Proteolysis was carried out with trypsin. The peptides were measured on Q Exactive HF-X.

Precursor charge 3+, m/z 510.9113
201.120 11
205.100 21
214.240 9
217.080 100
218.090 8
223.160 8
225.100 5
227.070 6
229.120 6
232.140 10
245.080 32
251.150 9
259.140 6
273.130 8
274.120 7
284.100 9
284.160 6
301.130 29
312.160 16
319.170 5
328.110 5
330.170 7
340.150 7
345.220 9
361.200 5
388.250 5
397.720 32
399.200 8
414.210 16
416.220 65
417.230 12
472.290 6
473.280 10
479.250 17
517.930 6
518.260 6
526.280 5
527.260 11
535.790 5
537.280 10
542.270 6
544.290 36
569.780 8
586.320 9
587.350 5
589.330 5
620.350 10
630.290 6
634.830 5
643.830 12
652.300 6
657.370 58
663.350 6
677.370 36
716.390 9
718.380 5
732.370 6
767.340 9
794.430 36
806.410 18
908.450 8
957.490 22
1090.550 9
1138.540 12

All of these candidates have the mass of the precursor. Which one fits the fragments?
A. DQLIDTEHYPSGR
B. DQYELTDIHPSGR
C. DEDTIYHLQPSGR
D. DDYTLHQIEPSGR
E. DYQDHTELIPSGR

C, DEDTIYHLQPSGR. b and y ions with a match: 3 for A, 3 for B, 13 for C, 3 for D and 3 for E.

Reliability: 99%
Assignments: 217.080 = a2, 227.070 = b2-18, 232.140 = y2, 245.080 = b2, 251.150 = HL internal, 301.130 = YH internal, 319.170 = y3, 397.720 = y7^2+, 399.200 = y4-17, 416.220 = y4, 479.250 = y8^2+, 526.280 = y5-18, 527.260 = y5-17, 535.790 = y9^2+, 542.270 = YHLQ internal, 544.290 = y5, 586.320 = y10^2+, 634.830 = y11-18^2+, 643.830 = y11^2+, 657.370 = y6, 794.430 = y7, 957.490 = y8